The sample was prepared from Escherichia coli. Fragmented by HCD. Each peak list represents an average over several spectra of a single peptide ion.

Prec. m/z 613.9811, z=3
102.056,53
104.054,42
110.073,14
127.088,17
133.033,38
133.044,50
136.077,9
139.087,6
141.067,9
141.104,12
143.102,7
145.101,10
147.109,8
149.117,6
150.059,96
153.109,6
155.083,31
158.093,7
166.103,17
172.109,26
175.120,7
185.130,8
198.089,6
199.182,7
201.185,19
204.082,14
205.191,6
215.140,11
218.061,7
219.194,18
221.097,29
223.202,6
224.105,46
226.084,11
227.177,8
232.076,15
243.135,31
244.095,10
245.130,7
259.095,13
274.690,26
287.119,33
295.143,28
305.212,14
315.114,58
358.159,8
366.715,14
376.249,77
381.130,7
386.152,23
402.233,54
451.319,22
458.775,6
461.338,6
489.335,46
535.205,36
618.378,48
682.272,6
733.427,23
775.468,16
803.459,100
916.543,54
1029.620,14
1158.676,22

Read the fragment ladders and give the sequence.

The precursor ion (m/z 613.9811, charge 3+) has a neutral mass of 1838.921 Da.

y series from the C-terminal end, starting value H2O + H+ (19.018):
y1 150.059: +131.041 = M
y2 221.097: +71.038 = A
y 381.130: +160.033 = perhaps C + G (order unknown)
y 535.205: +154.075 = perhaps G + P (order unknown)
y 682.272: +147.067 = F
Mass difference, last y ion to MH+: 1157.66 = an open gap

The b ions, taken from the N-terminus, build up from a proton (1.007):
b1 376.249: +375.242 = A with the terminal +304.21
b2 489.335: +113.086 = L/I
b3 618.378: +129.043 = E
b5 803.459: +185.081 = perhaps A + N, or G + Q (order unknown)
b6 916.543: +113.084 = L/I
b7 1029.620: +113.077 = L/I
b8 1158.676: +129.056 = E

These steps get as far as [iTRAQ8plex]-ALE[gap 185.081]LLEF[gap 154.075][gap 160.033]AM, leaving the gaps open. I and L are not distinguished.

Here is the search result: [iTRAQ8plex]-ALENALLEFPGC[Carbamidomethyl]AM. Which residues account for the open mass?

NA accounts for the 185.081 gap (calc. 185.080).
PG accounts for the 154.075 gap (calc. 154.074).
C[Carbamidomethyl] accounts for the 160.033 gap (calc. 160.031).
Calculated mass 1838.921 Da; observed 1838.921 Da.

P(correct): 0.99
Peak labels: 102.06 -> imm. E, 104.05 -> imm. M, 133.04 -> imm. C(cam), 150.06 -> y1, 221.10 -> y2, 305.21 -> whole tag, 315.11 -> internal PGC[Carbamidomethyl], 376.25 -> b1, 381.13 -> y3, 386.15 -> internal PGC[Carbamidomethyl]A, 461.34 -> a2, 489.34 -> b2, 535.21 -> y5, 618.38 -> b3, 682.27 -> y6, 775.47 -> a5, 803.46 -> b5, 916.54 -> b6, 1029.62 -> b7, 1158.68 -> b8